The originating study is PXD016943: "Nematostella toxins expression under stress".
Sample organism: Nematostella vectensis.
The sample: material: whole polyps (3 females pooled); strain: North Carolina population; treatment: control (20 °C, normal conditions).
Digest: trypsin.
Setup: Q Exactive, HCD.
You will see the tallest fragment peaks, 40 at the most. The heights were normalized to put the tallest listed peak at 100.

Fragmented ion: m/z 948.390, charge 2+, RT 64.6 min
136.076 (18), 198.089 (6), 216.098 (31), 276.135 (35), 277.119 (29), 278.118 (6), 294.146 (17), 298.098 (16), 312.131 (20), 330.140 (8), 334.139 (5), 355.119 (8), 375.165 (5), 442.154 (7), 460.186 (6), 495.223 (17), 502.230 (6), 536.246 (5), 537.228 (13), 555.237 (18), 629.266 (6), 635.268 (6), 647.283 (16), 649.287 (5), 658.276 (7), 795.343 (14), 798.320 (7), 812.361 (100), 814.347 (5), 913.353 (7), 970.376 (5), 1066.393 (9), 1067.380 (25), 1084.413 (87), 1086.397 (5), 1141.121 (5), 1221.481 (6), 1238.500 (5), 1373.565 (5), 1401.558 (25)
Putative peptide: C[Carbamidomethyl]HGSINEDGNPGYGGSQF, 99%
PTMs: carbamidomethylation on C1; Share of listed intensity explained: 84%; Backbone bonds with an ion: 11 of 17; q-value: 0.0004; Protein match: Uncharacterized protein (NEMVEDRAFT_v1g243682, A7S917); Residues: 387-404
Peak identities:
- y(8)+, 812.361
- b(10)+, 1084.413
- y(2)-H2O+, 276.135
- SQ internal, 216.098
- y(2)-NH3+, 277.119
- b(10)-NH3+, 1067.380
- b(13)+, 1401.558
- b(5)+, 555.237
- imm. Y, 136.076
- y(2)+, 294.146
- y(5)+, 495.223
- b(2)+, 298.098
- y(8)-NH3+, 795.343
- b(5)-H2O+, 537.228
- b(10)-H2O+, 1066.393
- GGSQ internal, 330.140
- b(3)+, 355.119
- b(8)+, 913.353
- b(4)+, 442.154
- b(7)+, 798.320
- y(6)+, 658.276
- SQ-H2O internal, 198.089
- b(12)-NH3+, 1221.481
- b(9)+, 970.376
- a(13)+, 1373.565
- b(12)+, 1238.500